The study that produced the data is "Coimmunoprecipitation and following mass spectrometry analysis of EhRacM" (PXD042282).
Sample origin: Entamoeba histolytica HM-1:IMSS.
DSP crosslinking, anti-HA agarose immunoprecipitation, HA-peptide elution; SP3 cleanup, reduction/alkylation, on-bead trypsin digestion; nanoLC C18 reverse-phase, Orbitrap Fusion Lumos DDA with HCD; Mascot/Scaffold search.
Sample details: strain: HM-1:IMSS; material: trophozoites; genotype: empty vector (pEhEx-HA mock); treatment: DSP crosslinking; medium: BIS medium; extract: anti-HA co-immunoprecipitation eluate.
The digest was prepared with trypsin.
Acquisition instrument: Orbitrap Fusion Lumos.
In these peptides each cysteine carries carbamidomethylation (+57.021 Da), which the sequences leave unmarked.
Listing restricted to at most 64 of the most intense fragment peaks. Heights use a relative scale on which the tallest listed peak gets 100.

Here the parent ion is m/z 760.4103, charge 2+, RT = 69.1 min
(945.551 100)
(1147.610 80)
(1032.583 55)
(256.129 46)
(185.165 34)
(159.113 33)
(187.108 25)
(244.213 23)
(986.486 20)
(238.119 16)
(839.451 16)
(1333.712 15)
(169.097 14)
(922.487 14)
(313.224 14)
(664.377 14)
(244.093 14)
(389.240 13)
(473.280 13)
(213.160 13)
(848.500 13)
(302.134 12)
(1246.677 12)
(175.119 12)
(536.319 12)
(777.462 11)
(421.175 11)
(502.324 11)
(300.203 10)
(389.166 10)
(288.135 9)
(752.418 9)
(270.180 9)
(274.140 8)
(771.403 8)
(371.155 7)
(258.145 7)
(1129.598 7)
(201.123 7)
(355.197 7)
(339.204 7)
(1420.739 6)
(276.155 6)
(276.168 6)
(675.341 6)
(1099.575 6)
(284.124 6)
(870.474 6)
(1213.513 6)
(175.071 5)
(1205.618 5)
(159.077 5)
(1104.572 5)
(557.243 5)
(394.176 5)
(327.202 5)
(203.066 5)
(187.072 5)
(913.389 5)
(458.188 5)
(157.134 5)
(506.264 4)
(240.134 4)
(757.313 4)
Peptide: VSSVDSPALQFITR (99%)
Elemental formula: C67H110N18O22 | Monoisotopic mass: 1518.8042 Da | Mass error: +1.2 ppm | Share of listed intensity explained: 60% | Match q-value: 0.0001 | Observed mass: 1518.806 Da | Order taken from the database: F11-I12
Explained peaks:
159.11,a2
169.10,b2-H2O
175.07,int. SS
175.12,y1
187.11,b2
203.07,int. DS
256.13,b3-H2O
274.14,b3
276.17,y2
284.12,int. SVD-H2O
302.13,int. SVD
355.20,b4-H2O
371.16,int. DSPA
389.17,int. SSVD
473.28,y8^2+
536.32,y4
664.38,y5
777.46,y6
848.50,y7
945.55,y8
1032.58,y9
1129.60,y10-H2O
1147.61,y10
1246.68,y11
1333.71,y12
1420.74,y13
Probable co-eluting peptide: ASFFGVFDGHGGDQVAEYCSK [z=3] - b2 159.08, y3 394.18, y4 557.24, y6 757.31, y11 1213.51